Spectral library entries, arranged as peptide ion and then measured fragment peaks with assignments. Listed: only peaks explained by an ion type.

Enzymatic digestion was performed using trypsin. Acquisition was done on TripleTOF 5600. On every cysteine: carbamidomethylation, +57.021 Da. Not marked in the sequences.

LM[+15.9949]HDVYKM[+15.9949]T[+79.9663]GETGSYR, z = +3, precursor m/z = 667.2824
(1999.828,100) [precursor]  (769.344,32) [y7]  (583.283,27) [y5]
(852.383,22) [y8-H3PO4]  (1739.713,11) [y14]  (482.238,10) [y4]
(110.072,7) [Imm-H]  (612.273,6) [b5]  (513.215,6) [b4]
(999.420,6) [y9-H3PO4]  (712.335,6) [y6]  (775.338,6) [b6]
(1641.736,5) [y14-H3PO4]  (398.181,5) [b3]  (1602.641,4) [y13]
(1133.530,4) [b9-H3PO4]  (175.118,3) [y1]  (197.127,3) [b2-CH4SO]
(261.128,3) [b2]
P(correct): 98%

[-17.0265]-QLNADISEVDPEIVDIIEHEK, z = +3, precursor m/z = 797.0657
(1751.868,100) [y15]  (525.229,82) [b5]  (339.169,74) [b3]
(410.206,45) [b4]  (1321.677,28) [y11]  (1864.947,23) [y16]
(638.314,23) [b6]  (883.446,23) [y7]  (661.361,21) [y11++]
(1979.982,21) [y17]  (217.081,21) [int(SE)]  (655.337,20) [y5]
(768.411,19) [y6]  (982.504,17) [y8]  (1436.700,17) [y12]
(508.196,15) [b5-NH3]  (718.867,15) [y12++]  (312.155,11) [int(VDP)]
(791.378,11) [precursor-NH3+++]  (225.126,10) [b2]  (413.209,10) [y3]
P(correct): 99%